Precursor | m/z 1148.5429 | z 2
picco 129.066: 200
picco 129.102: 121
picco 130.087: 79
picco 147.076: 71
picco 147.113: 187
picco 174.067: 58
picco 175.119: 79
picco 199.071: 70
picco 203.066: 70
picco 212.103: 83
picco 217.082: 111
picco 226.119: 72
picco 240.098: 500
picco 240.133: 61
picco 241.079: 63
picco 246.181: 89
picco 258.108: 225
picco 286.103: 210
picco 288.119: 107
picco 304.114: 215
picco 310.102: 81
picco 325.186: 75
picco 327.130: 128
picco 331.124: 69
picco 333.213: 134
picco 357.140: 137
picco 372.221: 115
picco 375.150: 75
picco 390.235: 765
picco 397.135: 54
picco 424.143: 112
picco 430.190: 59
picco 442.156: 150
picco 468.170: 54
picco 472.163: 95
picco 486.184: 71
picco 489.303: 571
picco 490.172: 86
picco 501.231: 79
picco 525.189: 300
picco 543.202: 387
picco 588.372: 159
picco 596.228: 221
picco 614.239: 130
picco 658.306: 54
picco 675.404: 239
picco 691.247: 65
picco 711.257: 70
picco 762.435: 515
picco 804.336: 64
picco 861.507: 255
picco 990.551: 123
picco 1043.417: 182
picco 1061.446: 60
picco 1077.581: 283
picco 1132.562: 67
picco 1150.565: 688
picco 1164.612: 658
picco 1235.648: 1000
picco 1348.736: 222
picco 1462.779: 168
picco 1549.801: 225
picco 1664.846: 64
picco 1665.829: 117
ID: EQSDTADSNIASSEVSSVVGSVK [firm, 99%]
Chemical formula: C92H154N26O42
Monoisotopic mass: 2295.0714 Da
Mass error: -0.1 ppm
Matched intensity: 72%
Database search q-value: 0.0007
Protein match: Protein lava lamp-like (LOC118263635, A0A9R0CWJ0)
Order not fixed by the main ion series: E1-Q2, S3-A6
What each peak is:
129.102 y1-H2O+
130.087 y1-NH3+
147.113 y1+
199.071 int. DT-H2O
203.066 int. SD
217.082 int. DT
240.098 b2-H2O+
241.079 b2-NH3+
246.181 y2+
258.108 b2+
286.103 int. SDT-H2O
288.119 int. DTA
304.114 int. SDT
327.130 b3-H2O+
331.124 int. QSD
333.213 y3+
372.221 y4-H2O+
375.150 int. SDTA
390.235 y4+
442.156 b4-H2O+
489.303 y5+
543.202 b5-H2O+
588.372 y6+
614.239 b6-H2O+
675.404 y7+
762.435 y8+
861.507 y9+
990.551 y10+
1061.446 b10+
1077.581 y11+
1164.612 y12+
1235.648 y13+
1348.736 y14+
1462.779 y15+
1549.801 y16+
1664.846 y17+

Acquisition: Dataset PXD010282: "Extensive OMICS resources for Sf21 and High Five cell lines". The study's record names Spodoptera frugiperda and Trichoplusia ni. Experimental condition: strain: Sf21; material: cells; extract: tryptic peptides, high pH reversed-phase prefractionated; method: MaxQuant Andromeda peak list, HCD FTMS. Proteins were digested with trypsin. Fragments with a clear isotope pattern were recalculated as singly charged ions.